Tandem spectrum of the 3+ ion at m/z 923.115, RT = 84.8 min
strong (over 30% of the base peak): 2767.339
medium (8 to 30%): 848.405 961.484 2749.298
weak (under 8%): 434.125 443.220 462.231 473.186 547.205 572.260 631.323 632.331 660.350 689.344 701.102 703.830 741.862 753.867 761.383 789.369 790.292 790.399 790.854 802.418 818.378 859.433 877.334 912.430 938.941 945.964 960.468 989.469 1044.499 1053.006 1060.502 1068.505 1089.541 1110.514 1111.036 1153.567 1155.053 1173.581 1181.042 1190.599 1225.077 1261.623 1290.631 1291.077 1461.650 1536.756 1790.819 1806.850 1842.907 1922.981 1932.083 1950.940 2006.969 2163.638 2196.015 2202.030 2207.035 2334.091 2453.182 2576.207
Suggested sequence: VSGAQEM(+15.99)VSSAKDTVATQLSEAVDATR, probability 99%
PTMs: oxidation on M7 | Matched intensity: 66% | Bonds covered: 13 of 26 | Protein match: Perilipin-3 (PLIN3, O60664) | Protein positions: 129-155 | Organism: Homo sapiens | Observed mass: 2766.323 Da | Stretches of unproven order: V1-A4, M7-V8, S9-V15, D24-R27
Peak annotations: 462.231 -> y4 | 632.331 -> y6 | 761.383 -> y7 | 848.405 -> y8 | 961.484 -> y9 | 1089.541 -> y10 | 1190.599 -> y11 | 1261.623 -> y12 | 631.323 -> y12++ | 2453.182 -> y23 | 443.220 -> b5 | 572.260 -> b6 | 818.378 -> b8 | 753.867 -> b15++ | 789.369 -> b16++ | 1806.850 -> b18 | 960.468 -> b19++ | 2006.969 -> b20 | 1068.505 -> b21++ | 2207.035 -> b22 | 1153.567 -> b23++ | 1173.581 -> y11-NH3 | 2576.207 -> b26-NH3 | 2767.339 -> prec

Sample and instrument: Derived from Homo sapiens. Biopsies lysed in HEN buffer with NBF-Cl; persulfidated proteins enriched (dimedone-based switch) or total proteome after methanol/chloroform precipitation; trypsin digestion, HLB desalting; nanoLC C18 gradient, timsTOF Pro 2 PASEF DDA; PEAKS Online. Conditions of this sample: material: esophageal biopsy. For digestion, trypsin was used. Tandem mass spectra were obtained on timsTOF Pro 2.